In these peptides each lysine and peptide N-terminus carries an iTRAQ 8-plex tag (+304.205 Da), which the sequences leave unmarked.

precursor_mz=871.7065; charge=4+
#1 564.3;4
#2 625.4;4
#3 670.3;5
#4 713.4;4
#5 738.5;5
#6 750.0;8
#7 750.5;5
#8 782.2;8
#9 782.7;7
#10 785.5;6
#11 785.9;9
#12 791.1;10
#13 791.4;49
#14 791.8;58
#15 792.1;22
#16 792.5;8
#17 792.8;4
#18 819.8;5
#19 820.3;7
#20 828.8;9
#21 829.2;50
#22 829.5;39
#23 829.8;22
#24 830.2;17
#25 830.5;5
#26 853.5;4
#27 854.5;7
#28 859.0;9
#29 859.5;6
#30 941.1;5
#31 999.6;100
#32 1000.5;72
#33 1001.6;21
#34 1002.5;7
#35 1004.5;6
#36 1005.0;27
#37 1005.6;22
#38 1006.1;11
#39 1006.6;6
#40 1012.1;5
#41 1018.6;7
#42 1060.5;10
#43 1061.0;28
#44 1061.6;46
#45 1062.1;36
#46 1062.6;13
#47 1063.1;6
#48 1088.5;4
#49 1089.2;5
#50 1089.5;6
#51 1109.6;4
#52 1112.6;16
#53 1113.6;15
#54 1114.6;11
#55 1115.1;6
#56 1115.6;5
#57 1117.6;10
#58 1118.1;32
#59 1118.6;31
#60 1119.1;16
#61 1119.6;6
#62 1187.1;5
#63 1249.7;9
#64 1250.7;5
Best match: FNKEQQN[+0.9840]AFYEILHLPNLNEEQR (tentative, 40%); else FNKEQ[+0.9840]QNAFYEILHLPNLNEEQR (doubtful, 20%); else FNKEQQ[+0.9840]NAFYEILHLPNLNEEQR (doubtful, 20%); else FN[+0.9840]KEQQNAFYEILHLPNLNEEQR (doubtful, 10%)
The site of the modification is ambiguous.
Protein: Immunoglobulin G-binding protein A (spa, P38507)
Position in protein: 216-238
Neutral mass: 3482.797 Da
Labelled peaks, taking the likeliest candidate: 738.5 = y12 2+, 791.8 = b14 3+, 829.2 = b15 3+, 859.0 = b9 2+, 999.6 = y8, 1000.5 = y8 isotope, 1005.0 = b11 2+, 1061.6 = b12 2+, 1112.6 = y9, 1115.1 = y18 2+, 1118.1 = b13 2+, 1249.7 = y10, 1250.7 = y10 isotope

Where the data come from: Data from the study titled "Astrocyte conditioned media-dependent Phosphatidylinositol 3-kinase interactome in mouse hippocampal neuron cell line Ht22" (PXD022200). The sample derives from Mus musculus. The sample: strain: Ht22; material: cells; extract: PI3K p85 immunoprecipitate; mixed channels: astrocyte conditioned media x3, cell-free media x3, blocking-peptide negative control. Proteins were proteolysed with trypsin. The mass spectrometer used was Orbitrap Fusion, with CID as the fragmentation method. Expect fragment mass errors of up to 0.5 m/z.